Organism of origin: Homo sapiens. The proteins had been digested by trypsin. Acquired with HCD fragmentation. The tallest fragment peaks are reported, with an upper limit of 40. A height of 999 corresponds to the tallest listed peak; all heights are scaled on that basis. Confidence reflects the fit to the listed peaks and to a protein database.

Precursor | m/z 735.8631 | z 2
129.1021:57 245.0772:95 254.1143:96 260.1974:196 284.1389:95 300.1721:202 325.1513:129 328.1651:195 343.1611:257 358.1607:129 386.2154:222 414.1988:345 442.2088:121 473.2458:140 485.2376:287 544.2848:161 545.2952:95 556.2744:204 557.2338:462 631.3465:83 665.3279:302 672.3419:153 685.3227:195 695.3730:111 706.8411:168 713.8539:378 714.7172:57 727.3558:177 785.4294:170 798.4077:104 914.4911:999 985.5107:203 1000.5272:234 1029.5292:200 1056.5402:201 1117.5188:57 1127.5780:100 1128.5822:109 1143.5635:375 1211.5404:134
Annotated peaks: 386.22: y4, 473.25: y5 +S, 544.28: y6 +A, 672.34: y7 +Q, 785.43: y8 +L, 985.51: y10 +AE, 1056.54: y11 +A, 1127.58: y12 +A, 727.36: parent-NH3++, 1128.58: y12 isotope
Putative peptide: (carb)-AASAAAAELQASGGPR [good, 90%]
Mods: carbamylation on the N-terminus
Chemical formula: C59H99N21O23
Mass error: -7.2 ppm
Intensity explained: 20%
Organism: Homo sapiens
Stretches of unproven order: A1-A4, A7-E8, G13-R16